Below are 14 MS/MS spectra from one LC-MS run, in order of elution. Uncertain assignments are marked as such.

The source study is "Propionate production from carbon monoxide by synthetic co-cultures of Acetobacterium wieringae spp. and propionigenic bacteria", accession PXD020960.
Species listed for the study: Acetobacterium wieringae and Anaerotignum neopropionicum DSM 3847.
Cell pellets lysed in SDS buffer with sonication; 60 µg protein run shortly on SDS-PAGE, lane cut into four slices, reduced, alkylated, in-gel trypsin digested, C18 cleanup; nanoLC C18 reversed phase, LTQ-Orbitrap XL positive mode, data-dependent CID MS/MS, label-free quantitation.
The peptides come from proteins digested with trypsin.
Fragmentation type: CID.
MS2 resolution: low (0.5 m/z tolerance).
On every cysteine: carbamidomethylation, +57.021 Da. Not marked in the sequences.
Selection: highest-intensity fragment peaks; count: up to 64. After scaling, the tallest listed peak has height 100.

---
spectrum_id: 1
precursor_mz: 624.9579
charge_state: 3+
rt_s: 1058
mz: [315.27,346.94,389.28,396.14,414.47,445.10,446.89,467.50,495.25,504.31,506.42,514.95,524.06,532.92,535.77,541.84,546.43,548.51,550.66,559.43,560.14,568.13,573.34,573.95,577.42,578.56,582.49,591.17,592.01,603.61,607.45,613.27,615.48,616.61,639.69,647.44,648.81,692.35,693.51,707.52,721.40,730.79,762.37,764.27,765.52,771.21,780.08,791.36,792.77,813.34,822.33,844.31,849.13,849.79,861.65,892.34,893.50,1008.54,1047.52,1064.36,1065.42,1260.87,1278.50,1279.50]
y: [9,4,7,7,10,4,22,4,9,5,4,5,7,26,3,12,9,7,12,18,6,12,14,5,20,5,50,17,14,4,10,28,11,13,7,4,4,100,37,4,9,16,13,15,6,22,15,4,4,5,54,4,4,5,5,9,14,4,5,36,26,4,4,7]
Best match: ETPSHTEQDGVDYVPAK 0.90
Modified residues: none | Bonds covered: 7 of 16 | Order taken from the database: E1-T2, P3-E7, Q8-G10, P15-K17
Peak assignments: {"y3": 315.27, "y4": 414.47, "b8-18^2": 446.89, "b9-18^2": 504.31, "b10-18^2": 532.92, "b10^2": 541.84, "y10^2": 546.43, "y5-18": 559.43, "y5": 577.42, "y5+i": 578.56, "b11^2": 591.17, "b12^2": 648.81, "y6": 692.35, "y6+i": 693.51, "b13^2": 730.79, "b7-18 or y14-18^2": 764.27, "b14^2": 780.08, "y7": 791.36, "y15^2": 822.33, "b8-18": 892.34, "b10-18": 1064.36, "b10-18+i": 1065.42, "b12-18": 1278.50, "b12-17": 1279.50}

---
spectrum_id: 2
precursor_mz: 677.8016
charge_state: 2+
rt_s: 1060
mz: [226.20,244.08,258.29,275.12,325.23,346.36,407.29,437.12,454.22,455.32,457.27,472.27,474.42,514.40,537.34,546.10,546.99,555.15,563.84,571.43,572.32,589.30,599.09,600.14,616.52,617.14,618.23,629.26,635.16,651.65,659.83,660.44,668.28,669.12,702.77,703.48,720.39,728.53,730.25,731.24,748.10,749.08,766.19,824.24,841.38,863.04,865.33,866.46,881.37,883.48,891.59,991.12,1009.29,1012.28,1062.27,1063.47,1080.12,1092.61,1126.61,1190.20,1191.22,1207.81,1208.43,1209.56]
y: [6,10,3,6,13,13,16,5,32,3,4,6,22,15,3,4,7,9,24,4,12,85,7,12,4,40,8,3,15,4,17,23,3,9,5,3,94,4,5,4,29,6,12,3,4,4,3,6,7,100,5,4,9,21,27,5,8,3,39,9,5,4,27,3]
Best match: EVNEYMDQAQK 0.99
Modified residues: none | Bonds covered: 9 of 10 | Order taken from the database: E1-V2
Peak assignments: {"y2-17": 258.29, "y2": 275.12, "b3-18": 325.23, "y3": 346.36, "b4-18": 454.22, "y4-17": 457.27, "b4": 472.27, "y4": 474.42, "y9^2": 563.84, "y5-18": 571.43, "y5-17": 572.32, "y5": 589.30, "b5-18": 617.14, "b5": 635.16, "prec-18^2": 669.12, "y6": 720.39, "b6": 766.19, "y7-18": 865.33, "y7-17": 866.46, "b7": 881.37, "y7": 883.48, "b8": 1009.29, "y8": 1012.28, "b9-18": 1062.27, "y9": 1126.61, "b10": 1208.43, "b10+i": 1209.56}

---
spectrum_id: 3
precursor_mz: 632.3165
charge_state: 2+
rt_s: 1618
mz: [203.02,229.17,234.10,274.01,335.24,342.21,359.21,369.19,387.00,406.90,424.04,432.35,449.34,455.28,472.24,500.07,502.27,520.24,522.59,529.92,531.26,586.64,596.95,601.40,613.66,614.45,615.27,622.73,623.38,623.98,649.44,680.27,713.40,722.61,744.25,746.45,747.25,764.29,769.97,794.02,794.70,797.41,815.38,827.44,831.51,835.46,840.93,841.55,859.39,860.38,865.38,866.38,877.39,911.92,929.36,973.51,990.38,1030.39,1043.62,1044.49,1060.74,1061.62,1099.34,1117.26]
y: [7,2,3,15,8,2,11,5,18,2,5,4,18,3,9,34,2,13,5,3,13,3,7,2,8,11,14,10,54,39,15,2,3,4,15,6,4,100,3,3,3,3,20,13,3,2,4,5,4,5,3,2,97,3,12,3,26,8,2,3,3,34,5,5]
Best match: AMALLDEANTSK 0.99
Modified residues: none | Bonds covered: 10 of 11 | Order taken from the database: S11-K12
Peak assignments: {"b2": 203.02, "y2": 234.10, "b3": 274.01, "y3": 335.24, "a4": 359.21, "b4-18": 369.19, "b4": 387.00, "y4": 449.34, "a5": 472.24, "b5": 500.07, "y5-18": 502.27, "y5": 520.24, "y10^2": 531.26, "y11^2": 596.95, "b6": 615.27, "prec-18^2": 623.38, "y6": 649.44, "b7": 744.25, "y7": 764.29, "b8-18": 797.41, "b8": 815.38, "y8-18": 859.39, "y8-17": 860.38, "y8": 877.39, "b9": 929.36, "y9-17": 973.51, "y9": 990.38, "b10": 1030.39, "y10-18": 1043.62, "y10-17": 1044.49, "y10": 1061.62, "b11-18": 1099.34}

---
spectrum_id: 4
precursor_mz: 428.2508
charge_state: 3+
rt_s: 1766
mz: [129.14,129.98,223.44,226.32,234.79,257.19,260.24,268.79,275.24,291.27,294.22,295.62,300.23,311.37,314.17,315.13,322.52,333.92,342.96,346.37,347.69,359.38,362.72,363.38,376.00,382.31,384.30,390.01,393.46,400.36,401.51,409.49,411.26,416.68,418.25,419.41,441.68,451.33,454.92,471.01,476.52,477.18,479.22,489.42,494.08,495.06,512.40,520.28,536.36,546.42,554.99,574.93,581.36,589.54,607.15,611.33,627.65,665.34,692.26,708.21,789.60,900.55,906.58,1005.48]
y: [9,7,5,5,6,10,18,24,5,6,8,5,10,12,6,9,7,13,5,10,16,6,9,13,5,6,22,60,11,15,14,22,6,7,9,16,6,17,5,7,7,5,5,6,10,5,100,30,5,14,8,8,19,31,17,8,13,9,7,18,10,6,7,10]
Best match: DKVTHILSELK 0.99
Modified residues: none | Bonds covered: 6 of 10 | Order taken from the database: T4-H5, L7-E9, L10-K11
Peak assignments: {"y1-18": 129.14, "y2": 260.24, "b5^2": 291.27, "a3": 315.13, "b6^2 or y9^3": 347.69, "y10^3": 390.01, "y8^2": 471.01, "b9^2": 512.40, "y9^2": 520.28, "b5": 581.36, "y5": 589.54, "b7-18": 789.60, "b9-18": 1005.48}

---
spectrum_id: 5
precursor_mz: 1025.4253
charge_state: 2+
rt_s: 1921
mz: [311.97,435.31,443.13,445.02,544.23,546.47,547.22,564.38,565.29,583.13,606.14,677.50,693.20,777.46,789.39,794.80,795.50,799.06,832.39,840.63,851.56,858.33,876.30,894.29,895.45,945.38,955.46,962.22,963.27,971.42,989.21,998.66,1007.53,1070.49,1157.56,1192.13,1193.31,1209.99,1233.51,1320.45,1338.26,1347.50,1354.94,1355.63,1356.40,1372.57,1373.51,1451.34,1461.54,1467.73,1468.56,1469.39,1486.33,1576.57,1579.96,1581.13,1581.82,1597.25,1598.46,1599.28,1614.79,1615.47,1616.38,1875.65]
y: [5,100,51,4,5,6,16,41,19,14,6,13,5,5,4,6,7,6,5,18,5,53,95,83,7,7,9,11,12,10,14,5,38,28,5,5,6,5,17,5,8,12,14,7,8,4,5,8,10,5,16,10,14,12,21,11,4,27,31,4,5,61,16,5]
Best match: ENTEDNNYDDYLEPYR 0.99
Modified residues: none | Bonds covered: 11 of 15 | Order taken from the database: E1-E4, P14-Y15
Peak assignments: {"y3": 435.31, "y4-18": 546.47, "y4-17": 547.22, "y4": 564.38, "y4+i": 565.29, "y5": 677.50, "a7": 789.39, "y6": 840.63, "y7": 955.46, "b8-18": 962.22, "b8-17": 963.27, "y8": 1070.49, "b10-17": 1193.31, "y9": 1233.51, "y10": 1347.50, "b11-18": 1355.63, "b11-17": 1356.40, "b11": 1373.51, "y11": 1461.54, "b12-18": 1468.56, "b12-18+i": 1469.39, "b12": 1486.33, "y12": 1576.57, "b13": 1615.47, "b13+i": 1616.38, "b15": 1875.65}

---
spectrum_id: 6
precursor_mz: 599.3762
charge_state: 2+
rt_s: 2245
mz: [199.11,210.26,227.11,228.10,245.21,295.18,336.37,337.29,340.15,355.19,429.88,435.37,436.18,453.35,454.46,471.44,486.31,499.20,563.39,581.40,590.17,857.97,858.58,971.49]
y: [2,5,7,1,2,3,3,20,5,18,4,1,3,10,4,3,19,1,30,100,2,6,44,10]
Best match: LLLPADTIITK 0.60
Peak assignments: {"a2": 199.11, "b2": 227.11, "b3": 340.15, "y8^2": 429.88, "y9^2": 486.31, "y8": 858.58, "y9": 971.49}

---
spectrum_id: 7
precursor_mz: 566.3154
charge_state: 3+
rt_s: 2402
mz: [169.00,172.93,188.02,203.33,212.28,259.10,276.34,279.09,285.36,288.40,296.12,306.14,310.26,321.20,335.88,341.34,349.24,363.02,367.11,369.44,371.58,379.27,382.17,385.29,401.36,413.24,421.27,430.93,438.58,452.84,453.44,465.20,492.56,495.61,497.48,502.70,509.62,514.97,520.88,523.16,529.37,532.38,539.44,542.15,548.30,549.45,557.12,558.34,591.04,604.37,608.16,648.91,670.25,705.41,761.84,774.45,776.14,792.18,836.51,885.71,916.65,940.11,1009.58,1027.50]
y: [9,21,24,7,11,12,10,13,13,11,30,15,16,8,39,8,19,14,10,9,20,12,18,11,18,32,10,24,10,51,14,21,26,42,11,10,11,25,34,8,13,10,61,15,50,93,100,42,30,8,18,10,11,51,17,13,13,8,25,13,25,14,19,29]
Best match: LLDQAEAGDNIGVLLR 0.90
Modified residues: none | Bonds covered: 4 of 15 | Order taken from the database: L1-I11, G12-V13
Peak assignments: {"y6^2 or b6^2": 335.88, "y3": 401.36, "b5-18": 523.16, "y5-18": 539.44, "y5": 557.12, "b13^2": 648.91, "b6 or y6": 670.25, "b14^2": 705.41, "b15^2": 761.84, "y10 or b10": 1027.50}

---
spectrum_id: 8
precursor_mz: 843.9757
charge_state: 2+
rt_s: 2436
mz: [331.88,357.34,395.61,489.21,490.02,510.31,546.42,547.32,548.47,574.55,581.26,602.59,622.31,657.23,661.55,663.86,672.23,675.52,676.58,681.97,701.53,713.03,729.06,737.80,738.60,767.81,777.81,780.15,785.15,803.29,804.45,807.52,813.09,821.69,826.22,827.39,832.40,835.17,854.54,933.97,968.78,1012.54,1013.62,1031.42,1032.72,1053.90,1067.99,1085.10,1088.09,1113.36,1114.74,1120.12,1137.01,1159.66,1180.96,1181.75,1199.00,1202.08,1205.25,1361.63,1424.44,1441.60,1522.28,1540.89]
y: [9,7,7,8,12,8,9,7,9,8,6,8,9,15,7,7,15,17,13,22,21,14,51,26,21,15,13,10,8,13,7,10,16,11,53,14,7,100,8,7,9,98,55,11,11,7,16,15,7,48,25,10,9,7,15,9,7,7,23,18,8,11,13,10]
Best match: VLLTM(+15.99)TPVDVINEVK 0.99
Modified residues: oxidation on M5 | Bonds covered: 8 of 14 | Order taken from the database: V1-L2, T4-M5, P7-D9, V10-I11, N12-E13
Peak assignments: {"y3-18": 357.34, "y4": 489.21, "a5": 546.42, "y10-18^2": 548.47, "b6-18": 657.23, "b6": 675.52, "y6": 701.53, "y13-18^2": 729.06, "y13^2": 737.80, "prec-18^2": 835.17, "y9": 1012.54, "y9+i": 1013.62, "y10": 1113.36, "y12": 1361.63, "b13": 1441.60, "b14": 1540.89}

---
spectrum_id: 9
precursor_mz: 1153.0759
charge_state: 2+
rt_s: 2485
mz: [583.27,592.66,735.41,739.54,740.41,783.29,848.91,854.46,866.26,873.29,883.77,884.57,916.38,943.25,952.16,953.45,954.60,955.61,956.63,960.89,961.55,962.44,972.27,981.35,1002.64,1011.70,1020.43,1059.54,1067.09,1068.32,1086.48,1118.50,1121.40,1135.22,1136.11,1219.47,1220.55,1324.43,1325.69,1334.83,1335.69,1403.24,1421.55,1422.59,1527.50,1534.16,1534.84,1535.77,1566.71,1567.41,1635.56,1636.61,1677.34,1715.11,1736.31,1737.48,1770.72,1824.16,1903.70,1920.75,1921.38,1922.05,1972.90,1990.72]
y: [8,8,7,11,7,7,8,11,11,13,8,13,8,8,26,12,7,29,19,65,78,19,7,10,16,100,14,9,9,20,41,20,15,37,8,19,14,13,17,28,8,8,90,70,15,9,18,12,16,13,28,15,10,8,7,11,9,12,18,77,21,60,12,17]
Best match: GLITPSTTISDTYTDFGGYAPK 0.90
Modified residues: none | Bonds covered: 12 of 21 | Order taken from the database: G1-I3, P5-T7, S10-D11, F16-G17, G18-Y19, A20-K22
Peak assignments: {"y7": 739.54, "y8": 854.46, "b9-18": 866.26, "b9": 884.57, "b10-18": 953.45, "b10-18+i": 954.60, "y9": 955.61, "y9+i": 956.63, "y18^2": 960.89, "y19-18^2": 1002.64, "y19^2": 1011.70, "y20^2 or b11-18": 1068.32, "b11": 1086.48, "y10": 1118.50, "y11": 1219.47, "y11+i": 1220.55, "y13": 1421.55, "y13+i": 1422.59, "y14": 1534.84, "y14+i": 1535.77, "b15": 1566.71, "y15": 1635.56, "y15+i": 1636.61, "b17": 1770.72, "y18": 1920.75, "b19-18": 1972.90, "b19": 1990.72}

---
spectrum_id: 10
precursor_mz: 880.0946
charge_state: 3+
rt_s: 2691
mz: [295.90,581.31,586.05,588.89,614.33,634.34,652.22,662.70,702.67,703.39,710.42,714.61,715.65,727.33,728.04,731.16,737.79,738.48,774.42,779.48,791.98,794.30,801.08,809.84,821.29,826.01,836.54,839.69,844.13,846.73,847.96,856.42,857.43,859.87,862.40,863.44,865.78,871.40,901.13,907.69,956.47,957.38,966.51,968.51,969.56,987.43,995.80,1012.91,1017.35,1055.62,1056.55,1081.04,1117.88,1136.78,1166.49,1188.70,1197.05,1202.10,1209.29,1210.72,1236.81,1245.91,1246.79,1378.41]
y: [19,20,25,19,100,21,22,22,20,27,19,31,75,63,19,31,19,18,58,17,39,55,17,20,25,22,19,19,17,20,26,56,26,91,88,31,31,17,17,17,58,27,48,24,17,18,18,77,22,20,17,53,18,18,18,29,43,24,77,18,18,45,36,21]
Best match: LCDQGESQYQPLYSLELPIEQK 0.90
Modified residues: only the fixed ones | Bonds covered: 8 of 21 | Order taken from the database: L1-E6, S7-Y9, P11-Y13, S14-L15, P18-I19, E20-K22
Peak assignments: {"y5": 614.33, "b6": 703.39, "b12^2 or y6-17": 710.42, "y12^2": 715.65, "y6": 727.33, "y13^2": 779.48, "b13^2": 791.98, "y7": 856.42, "y7+i": 857.43, "b16^2": 956.47, "y16^2": 968.51, "b17^2": 1012.91, "b19^2": 1117.88, "b10": 1209.29}

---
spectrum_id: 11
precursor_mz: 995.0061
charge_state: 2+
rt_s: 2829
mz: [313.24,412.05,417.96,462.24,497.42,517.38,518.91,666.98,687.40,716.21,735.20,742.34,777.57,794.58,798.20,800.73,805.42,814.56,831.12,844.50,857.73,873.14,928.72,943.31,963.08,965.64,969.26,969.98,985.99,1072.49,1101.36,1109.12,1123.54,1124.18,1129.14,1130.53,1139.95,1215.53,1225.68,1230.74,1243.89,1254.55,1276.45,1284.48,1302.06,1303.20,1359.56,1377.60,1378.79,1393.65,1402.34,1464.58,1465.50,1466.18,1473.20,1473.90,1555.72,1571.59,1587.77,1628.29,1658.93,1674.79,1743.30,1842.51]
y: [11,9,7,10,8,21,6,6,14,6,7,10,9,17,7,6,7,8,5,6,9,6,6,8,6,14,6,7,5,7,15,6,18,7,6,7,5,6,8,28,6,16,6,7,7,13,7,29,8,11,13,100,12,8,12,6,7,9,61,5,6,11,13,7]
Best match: IALNIPIMSAGMDTVTEGR 0.90
Modified residues: none | Bonds covered: 8 of 18 | Order taken from the database: I1-N4, P6-I7, G11-M12, D13-V15, T16-R19
Peak assignments: {"b4": 412.05, "y4": 462.24, "a5": 497.42, "y10^2": 518.91, "y7": 777.57, "y9": 965.64, "prec-18^2": 985.99, "y11": 1123.54, "y12": 1254.55, "y14": 1464.58, "y14+i": 1465.50, "y16-17": 1674.79}

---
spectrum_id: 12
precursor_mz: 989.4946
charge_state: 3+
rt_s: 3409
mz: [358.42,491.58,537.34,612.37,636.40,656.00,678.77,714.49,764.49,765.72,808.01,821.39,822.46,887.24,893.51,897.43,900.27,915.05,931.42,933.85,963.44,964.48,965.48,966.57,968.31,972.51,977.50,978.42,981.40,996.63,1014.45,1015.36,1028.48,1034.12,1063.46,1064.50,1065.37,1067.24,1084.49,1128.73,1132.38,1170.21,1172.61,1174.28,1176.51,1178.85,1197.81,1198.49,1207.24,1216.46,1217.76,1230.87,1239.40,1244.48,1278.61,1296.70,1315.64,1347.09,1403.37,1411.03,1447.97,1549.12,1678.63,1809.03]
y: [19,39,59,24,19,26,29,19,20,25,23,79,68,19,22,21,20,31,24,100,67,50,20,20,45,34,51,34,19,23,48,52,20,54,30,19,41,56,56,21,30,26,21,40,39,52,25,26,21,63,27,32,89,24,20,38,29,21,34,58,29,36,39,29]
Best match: AALNEITSTLSNTMTEINVAAGQVDM(+15.99)GAK 0.90
Modified residues: oxidation on M26 | Bonds covered: 10 of 28 | Order taken from the database: A1-I6, T7-L10, N12-I17, N18-V19, D25-A28
Peak assignments: {"y5": 537.34, "b6": 612.37, "y6": 636.40, "y7": 764.49, "y8": 821.39, "b17-18^2": 887.24, "y18^2": 933.85, "y10": 963.44, "y10+i": 964.48, "b10-18": 996.63, "b10": 1014.45, "y21^2 or b11-17": 1084.49, "y12": 1176.51, "b12-17": 1198.49, "b26^2 or y26-18^2": 1347.09, "b28^2": 1411.03, "y28^2 or b14": 1447.97}

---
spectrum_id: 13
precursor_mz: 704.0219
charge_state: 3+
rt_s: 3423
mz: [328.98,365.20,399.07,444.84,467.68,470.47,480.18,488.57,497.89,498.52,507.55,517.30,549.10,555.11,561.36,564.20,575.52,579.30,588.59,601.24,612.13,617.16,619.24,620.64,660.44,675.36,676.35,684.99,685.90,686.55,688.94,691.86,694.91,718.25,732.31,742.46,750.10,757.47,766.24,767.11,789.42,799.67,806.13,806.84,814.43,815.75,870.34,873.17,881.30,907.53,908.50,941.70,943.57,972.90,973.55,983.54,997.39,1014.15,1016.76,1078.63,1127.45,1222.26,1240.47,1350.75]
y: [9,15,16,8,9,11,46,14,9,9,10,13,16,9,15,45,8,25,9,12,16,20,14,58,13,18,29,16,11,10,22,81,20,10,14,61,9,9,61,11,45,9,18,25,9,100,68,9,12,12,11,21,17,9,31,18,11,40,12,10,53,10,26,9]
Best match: QDTGIIDAEALIQYVDSMK 0.99
Modified residues: none | Bonds covered: 9 of 18 | Order taken from the database: Q1-A8, S17-K19
Peak assignments: {"y3": 365.20, "y4": 480.18, "y9^2": 549.10, "b11^2": 564.20, "y5": 579.30, "b12^2": 620.64, "y6": 742.46, "b14-18^2": 757.47, "b14^2": 766.24, "b8": 814.43, "b15^2": 815.75, "y7": 870.34, "b9": 943.57, "b18-18^2": 973.55, "y8": 983.54, "b11": 1127.45, "b12": 1240.47}

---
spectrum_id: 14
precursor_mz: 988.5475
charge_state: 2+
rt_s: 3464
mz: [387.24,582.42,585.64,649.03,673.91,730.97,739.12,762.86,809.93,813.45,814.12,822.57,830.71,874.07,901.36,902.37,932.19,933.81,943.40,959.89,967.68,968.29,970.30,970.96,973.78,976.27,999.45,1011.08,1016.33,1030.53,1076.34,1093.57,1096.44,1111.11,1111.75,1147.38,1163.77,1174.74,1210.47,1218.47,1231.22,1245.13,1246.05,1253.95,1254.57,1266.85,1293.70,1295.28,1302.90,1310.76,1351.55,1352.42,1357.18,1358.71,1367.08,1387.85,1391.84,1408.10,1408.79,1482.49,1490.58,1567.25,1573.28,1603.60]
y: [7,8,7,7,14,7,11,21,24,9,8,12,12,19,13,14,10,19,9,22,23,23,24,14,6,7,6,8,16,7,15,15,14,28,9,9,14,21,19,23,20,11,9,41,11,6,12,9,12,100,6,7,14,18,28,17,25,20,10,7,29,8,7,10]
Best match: AVTDVVNNFSVQIESLIK 0.90
Modified residues: none | Bonds covered: 7 of 17 | Order taken from the database: A1-D4, S10-I13, E14-S15, L16-K18
Peak assignments: {"b4": 387.24, "y10^2": 582.42, "b8 or y7-17": 813.45, "b9-17": 943.40, "y9-17": 999.45, "y9": 1016.33, "b10-17": 1030.53, "y10": 1163.77, "b13": 1387.85, "y12": 1391.84, "y13": 1490.58, "b15": 1603.60}